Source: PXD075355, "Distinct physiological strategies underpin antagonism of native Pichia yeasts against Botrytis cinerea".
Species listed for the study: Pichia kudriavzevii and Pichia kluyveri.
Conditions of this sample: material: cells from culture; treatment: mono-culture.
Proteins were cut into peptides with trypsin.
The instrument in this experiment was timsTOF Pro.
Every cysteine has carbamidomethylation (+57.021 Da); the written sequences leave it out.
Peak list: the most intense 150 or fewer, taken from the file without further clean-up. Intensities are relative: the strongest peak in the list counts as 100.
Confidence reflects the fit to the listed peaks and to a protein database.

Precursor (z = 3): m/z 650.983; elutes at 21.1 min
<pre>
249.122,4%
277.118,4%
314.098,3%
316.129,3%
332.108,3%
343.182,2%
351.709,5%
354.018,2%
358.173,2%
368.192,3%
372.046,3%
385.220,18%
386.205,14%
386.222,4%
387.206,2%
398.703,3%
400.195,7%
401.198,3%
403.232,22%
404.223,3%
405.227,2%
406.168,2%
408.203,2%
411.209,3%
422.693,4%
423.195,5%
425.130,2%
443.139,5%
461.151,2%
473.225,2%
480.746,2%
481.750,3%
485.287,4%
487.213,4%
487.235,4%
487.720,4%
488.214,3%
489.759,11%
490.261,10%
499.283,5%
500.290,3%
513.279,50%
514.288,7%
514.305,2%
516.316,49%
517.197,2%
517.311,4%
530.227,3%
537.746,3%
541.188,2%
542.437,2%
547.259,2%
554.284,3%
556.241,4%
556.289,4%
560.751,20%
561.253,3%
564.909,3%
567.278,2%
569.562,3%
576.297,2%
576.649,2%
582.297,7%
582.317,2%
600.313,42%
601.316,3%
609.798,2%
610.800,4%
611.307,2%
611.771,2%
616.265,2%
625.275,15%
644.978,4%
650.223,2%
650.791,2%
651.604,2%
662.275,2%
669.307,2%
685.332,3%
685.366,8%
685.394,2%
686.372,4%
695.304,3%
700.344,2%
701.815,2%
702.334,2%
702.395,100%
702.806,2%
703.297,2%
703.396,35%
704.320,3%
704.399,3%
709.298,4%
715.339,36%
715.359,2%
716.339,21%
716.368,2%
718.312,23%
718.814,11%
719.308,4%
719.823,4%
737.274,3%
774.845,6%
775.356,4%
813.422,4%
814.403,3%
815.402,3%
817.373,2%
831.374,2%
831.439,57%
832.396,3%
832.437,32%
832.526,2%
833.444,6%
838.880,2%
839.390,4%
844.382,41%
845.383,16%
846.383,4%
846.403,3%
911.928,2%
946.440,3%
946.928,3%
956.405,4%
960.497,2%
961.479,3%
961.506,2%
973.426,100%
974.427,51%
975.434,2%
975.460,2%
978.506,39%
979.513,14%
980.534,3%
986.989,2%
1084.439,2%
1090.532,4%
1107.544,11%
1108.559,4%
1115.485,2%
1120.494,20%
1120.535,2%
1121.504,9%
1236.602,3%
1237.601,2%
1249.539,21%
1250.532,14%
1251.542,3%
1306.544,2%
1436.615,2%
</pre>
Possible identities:
* RADGISDEEFEWIQQK (high)
Modified residues: none
Chemical formula: C85H127N23O30
Share of listed intensity explained: 82%
Bond coverage: 11 of 15
Order not shown by the fragments: R1-G4, Q15-K16
Fragment annotation:
277.118	internal EF
314.098	internal SDE-H2O
316.129	internal EW
332.108	internal SDE
358.173	b7++
385.220	y3-H2O
386.205	y3-NH3
386.222	y3-H2O isotope
387.206	y3-NH3 isotope
400.195	b4
401.198	b4 isotope
403.232	y3
422.693	b8++
461.151	internal SDEE
480.746	y7-H2O++
485.287	a5
487.213	b9++
489.759	y7++
490.261	y7++ isotope
499.283	y4-NH3
500.290	y4-NH3 isotope
513.279	b5
516.316	y4
554.284	y8++
556.289	internal WIQQ
560.751	b10++
561.253	b10++ isotope
582.297	b6-H2O
600.313	b6
601.316	b6 isotope
609.798	y9-H2O++
616.265	b11-H2O++
625.275	b11++
644.978	p-H2O+++
685.366	y5-NH3
686.372	y5-NH3 isotope
702.395	y5
703.396	y5 isotope
704.399	y5 2nd isotope
715.339	b7
716.339	b7 isotope
718.312	b12++
718.814	b12++ isotope
813.422	y6-H2O
814.403	y6-NH3
831.439	y6
832.437	y6 isotope
833.444	y6 2nd isotope
838.880	b14++
844.382	b8
845.383	b8 isotope
846.383	b8 2nd isotope
956.405	b9-NH3
960.497	y7-H2O
961.479	y7-NH3
961.506	y7-H2O isotope
973.426	b9
974.427	b9 isotope
975.434	b9 2nd isotope
978.506	y7
979.513	y7 isotope
1090.532	y8-NH3
1107.544	y8
1120.494	b10
1121.504	b10 isotope
1236.602	y9
1237.601	y9 isotope
1249.539	b11
1250.532	b11 isotope
1251.542	b11 2nd isotope